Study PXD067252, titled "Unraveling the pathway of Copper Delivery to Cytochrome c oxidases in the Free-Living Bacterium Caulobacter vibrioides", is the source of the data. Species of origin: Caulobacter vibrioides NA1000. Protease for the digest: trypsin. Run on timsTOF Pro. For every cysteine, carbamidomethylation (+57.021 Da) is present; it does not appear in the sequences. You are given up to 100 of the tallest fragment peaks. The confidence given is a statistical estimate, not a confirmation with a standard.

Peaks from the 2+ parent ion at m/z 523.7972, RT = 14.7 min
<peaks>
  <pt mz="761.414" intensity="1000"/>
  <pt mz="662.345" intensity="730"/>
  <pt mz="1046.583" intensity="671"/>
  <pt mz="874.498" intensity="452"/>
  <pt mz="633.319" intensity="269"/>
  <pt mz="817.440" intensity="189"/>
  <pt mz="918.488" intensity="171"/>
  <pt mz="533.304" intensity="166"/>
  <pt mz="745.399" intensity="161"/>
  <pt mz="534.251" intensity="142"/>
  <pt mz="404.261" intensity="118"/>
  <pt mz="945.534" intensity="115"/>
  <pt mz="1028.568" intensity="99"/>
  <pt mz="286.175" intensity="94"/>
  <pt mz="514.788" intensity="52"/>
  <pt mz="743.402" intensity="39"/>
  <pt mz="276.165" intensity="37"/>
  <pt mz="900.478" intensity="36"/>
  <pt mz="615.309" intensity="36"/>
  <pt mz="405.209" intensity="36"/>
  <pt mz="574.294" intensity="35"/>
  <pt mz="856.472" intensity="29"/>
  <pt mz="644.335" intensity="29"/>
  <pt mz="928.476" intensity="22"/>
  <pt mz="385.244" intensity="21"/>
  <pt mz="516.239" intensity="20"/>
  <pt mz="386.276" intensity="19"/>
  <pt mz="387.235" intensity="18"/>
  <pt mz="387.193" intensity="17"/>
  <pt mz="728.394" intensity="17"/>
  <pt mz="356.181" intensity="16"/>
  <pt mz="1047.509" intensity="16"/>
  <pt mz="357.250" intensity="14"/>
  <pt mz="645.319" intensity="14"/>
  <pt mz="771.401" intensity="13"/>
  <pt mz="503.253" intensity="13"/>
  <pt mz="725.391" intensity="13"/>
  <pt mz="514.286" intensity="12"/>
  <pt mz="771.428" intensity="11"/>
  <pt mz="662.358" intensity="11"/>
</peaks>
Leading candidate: TAIVEETRK, almost certain, 99%
Mods: none
Chemical formula: C44H79N13O16
Calculated monoisotopic mass: 1045.5768 Da
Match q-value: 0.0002
From protein: DNA-directed RNA polymerase subunit beta' (rpoC, Q9AAU1)
Residues: 651-659
Species: Caulobacter vibrioides
Measured neutral mass: 1045.580 Da
Order taken from the database: T7-R8
Ions assigned: 404.261 y3, 533.304 y4, 662.345 y5, 761.414 y6, 874.498 y7, 945.534 y8, 286.175 b3, 385.244 b4, 514.286 b5, 900.478 b8, 387.235 y3-NH3, 644.335 y5-H2O, 645.319 y5-NH3, 743.402 y6-H2O, 357.250 a4, 514.788 p-H2O++, 1046.583 p, 516.239 int(EETR)